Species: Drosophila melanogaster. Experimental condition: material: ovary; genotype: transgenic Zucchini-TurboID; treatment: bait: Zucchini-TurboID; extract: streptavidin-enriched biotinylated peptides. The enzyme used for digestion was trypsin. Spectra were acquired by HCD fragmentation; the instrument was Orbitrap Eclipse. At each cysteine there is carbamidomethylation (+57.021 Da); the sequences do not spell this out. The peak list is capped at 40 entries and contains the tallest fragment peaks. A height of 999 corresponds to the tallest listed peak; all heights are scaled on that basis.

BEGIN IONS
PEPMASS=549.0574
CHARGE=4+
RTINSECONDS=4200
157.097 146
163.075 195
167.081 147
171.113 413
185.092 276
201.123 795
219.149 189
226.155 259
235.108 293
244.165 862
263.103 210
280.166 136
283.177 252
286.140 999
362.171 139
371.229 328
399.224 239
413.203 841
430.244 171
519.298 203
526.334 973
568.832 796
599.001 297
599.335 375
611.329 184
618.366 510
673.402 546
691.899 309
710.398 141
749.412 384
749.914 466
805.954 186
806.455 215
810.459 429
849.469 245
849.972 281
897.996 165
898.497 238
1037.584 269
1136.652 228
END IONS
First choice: GIDIPSLDFVVNLHFPGKPK
Chance of being right: 99%
PTMs: none
Calculated mass: 2192.1994 Da
Precursor error: +0.5 ppm
Matched intensity: 94%
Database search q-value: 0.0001
Protein: ATP-dependent RNA helicase DDX54 (CG6994, Q8SY39)
Organism: Drosophila melanogaster
Neutral mass: 2192.200 Da
Stretches of unproven order: G1-I2, N12-L13, P16-K18, P19-K20
Fragment assignments: 286.140 is b3, 526.334 is y5, 244.165 is y2, 413.203 is DIPS internal, 568.832 is y10 2+, 201.123 is SL internal, 673.402 is y6, 618.366 is y11 2+, 749.914 is y13 2+ isotope, 810.459 is y7, 171.113 is b2, 749.412 is y13 2+, 599.335 is y16 3+ isotope, 371.229 is a4, 691.899 is y12 2+, 599.001 is y16 3+, 235.108 is DF-CO internal, 849.972 is y15 2+ isotope, 185.092 is PS internal, 1037.584 is y9, 226.155 is y2-H2O, 283.177 is PGK internal, 849.469 is y15 2+, 399.224 is b4, 898.497 is y16 2+ isotope, 1136.652 is y10, 806.455 is y14 2+ isotope, 263.103 is DF internal, 519.298 is y9 2+, 805.954 is y14 2+, 430.244 is FPGK internal, 897.996 is y16 2+, 167.081 is PS-H2O internal, 157.097 is PS-CO internal, 362.171 is DFV internal